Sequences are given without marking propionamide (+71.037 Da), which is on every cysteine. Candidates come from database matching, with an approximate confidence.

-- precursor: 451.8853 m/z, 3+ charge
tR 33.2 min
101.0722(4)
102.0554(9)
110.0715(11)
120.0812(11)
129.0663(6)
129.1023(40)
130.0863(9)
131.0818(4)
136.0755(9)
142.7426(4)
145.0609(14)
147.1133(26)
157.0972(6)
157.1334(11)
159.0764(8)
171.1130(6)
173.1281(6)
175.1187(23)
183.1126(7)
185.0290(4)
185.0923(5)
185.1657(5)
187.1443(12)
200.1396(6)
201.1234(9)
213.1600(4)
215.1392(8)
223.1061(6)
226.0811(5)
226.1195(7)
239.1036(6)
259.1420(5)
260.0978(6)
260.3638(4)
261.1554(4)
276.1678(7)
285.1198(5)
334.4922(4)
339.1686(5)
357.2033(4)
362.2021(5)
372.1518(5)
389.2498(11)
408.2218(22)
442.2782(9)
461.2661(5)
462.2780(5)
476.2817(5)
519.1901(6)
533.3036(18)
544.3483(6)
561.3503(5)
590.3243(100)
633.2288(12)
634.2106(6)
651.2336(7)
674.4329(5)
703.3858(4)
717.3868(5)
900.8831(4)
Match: SGSGTM[Oxidation]NLGGSLTR
Match confidence: 99%
PTMs: oxidation on M6; Formula: C52H92N18O22S; Calculated monoisotopic mass: 1352.6354 Da; Precursor mass error: -1.0 ppm; Bond coverage: 8 of 13; Protein match: F-actin-capping protein subunit beta (CAPZB, P79136); Protein's organism: Bos taurus; Measured neutral mass: 1352.634 Da
Fragment matches:
101.0722(4) (?)
102.0554(9) (?)
110.0715(11) (?)
120.0812(11) (?)
129.0663(6) (?)
129.1023(40) (?)
130.0863(9) (?)
131.0818(4) (?)
136.0755(9) (?)
142.7426(4) (?)
145.0609(14) (b2)
147.1133(26) (?)
157.0972(6) (?)
157.1334(11) (?)
159.0764(8) (?)
171.1130(6) (?)
173.1281(6) (?)
175.1187(23) (y1)
183.1126(7) (?)
185.0290(4) (?)
185.0923(5) (?)
185.1657(5) (?)
187.1443(12) (?)
200.1396(6) (?)
201.1234(9) (?)
213.1600(4) (?)
215.1392(8) (?)
223.1061(6) (?)
226.0811(5) (?)
226.1195(7) (?)
239.1036(6) (?)
259.1420(5) (y2-NH3)
260.0978(6) (?)
260.3638(4) (?)
261.1554(4) (?)
276.1678(7) (y2)
285.1198(5) (?)
334.4922(4) (?)
339.1686(5) (?)
357.2033(4) (?)
362.2021(5) (?)
372.1518(5) (b5-H2O)
389.2498(11) (y3)
408.2218(22) (?)
442.2782(9) (?)
461.2661(5) (?)
462.2780(5) (?)
476.2817(5) (y4)
519.1901(6) (b6-H2O)
533.3036(18) (y5)
544.3483(6) (?)
561.3503(5) (?)
590.3243(100) (y6)
633.2288(12) (b7-H2O)
634.2106(6) (b7-NH3)
651.2336(7) (b7)
674.4329(5) (?)
703.3858(4) (?)
717.3868(5) (?)
900.8831(4) (?)

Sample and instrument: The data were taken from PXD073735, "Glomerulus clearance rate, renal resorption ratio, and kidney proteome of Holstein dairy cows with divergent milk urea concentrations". Organism of origin: Bos taurus. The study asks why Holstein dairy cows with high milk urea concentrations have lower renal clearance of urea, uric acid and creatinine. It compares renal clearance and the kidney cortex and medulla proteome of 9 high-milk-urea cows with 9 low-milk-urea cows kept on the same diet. Recorded for this sample: strain: German Holstein; material: kidney cortex and medulla; medium: total mixed ration, 15% crude protein. The enzyme used for digestion was trypsin. Source instrument: Q Exactive HF.